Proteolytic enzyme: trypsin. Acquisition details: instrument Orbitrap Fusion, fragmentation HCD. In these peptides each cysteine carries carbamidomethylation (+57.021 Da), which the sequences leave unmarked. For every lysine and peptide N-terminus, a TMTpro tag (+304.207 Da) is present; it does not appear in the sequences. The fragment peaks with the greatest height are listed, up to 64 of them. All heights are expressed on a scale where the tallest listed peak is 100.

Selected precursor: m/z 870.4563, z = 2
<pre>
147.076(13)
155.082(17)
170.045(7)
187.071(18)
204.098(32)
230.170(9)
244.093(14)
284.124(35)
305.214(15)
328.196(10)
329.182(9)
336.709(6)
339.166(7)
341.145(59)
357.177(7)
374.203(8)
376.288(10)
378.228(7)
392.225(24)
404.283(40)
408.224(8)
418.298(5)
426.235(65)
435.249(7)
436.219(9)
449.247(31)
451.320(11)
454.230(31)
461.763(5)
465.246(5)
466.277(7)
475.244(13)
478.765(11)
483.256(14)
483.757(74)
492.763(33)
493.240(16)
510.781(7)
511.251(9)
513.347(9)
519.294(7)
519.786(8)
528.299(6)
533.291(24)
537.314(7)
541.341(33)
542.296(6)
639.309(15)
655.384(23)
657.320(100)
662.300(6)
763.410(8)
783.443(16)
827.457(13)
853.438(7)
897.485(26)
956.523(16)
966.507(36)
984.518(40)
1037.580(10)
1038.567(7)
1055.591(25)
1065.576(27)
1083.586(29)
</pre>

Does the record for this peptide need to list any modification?
No, none to report.

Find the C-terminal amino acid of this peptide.
That is glutamine (Q).

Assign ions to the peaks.
- y1, 147.076
- y2, 204.098
- y4, 374.203
- y7, 657.320
- b1, 404.283
- b2, 541.341
- b3, 655.384
- b4, 783.443
- b5, 897.485
- b6, 984.518
- b7, 1083.586
- b7++, 542.296
- y2-NH3, 187.071
- y4-NH3, 357.177
- y7-H2O, 639.309
- b6-H2O, 966.507
- b7-H2O, 1065.576
- b7-H2O++, 533.291
- a1, 376.288
- a2, 513.347
- a6, 956.523
- a7, 1055.591
- internal PG, 155.082
- internal GEG, 244.093
- internal PGE, 284.124
- internal PGEG, 341.145
- internal PGEGL, 454.230
- internal PGEGLG, 511.251
- tag ion, 305.214

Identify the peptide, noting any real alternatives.
  VHNQNSVPGEGLGQ | 0.99